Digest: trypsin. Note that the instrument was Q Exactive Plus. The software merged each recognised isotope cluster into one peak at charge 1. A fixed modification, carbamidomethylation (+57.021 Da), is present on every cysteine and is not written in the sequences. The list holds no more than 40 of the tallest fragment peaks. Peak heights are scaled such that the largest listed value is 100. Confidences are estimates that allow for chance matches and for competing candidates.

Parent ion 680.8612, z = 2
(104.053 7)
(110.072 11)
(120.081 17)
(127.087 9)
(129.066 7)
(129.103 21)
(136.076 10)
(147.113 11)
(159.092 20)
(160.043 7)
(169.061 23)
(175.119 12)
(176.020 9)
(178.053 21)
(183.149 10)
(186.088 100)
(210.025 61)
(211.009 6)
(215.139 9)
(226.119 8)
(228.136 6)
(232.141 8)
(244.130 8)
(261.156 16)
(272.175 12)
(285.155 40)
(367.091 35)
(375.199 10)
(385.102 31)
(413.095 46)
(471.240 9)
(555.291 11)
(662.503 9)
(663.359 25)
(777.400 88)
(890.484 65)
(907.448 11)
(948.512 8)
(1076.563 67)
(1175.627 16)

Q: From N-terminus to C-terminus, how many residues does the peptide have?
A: 12 amino acid residues.

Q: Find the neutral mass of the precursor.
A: (m/z − 1.00728) × 2 = 1359.708 Da.

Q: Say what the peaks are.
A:
imm. F	120.08
imm. W	159.09
b(2)-NH3	169.06
y(1)	175.12
b(2)	186.09
int QV	228.14
y(2)	232.14
b(3)	285.16
b(4)	471.24
y(6)	663.36
y(7)	777.40
y(8)	890.48
y(9)	1076.56
y(10)	1175.63

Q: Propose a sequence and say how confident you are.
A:
#1 GQVWINGFNLGR | 99%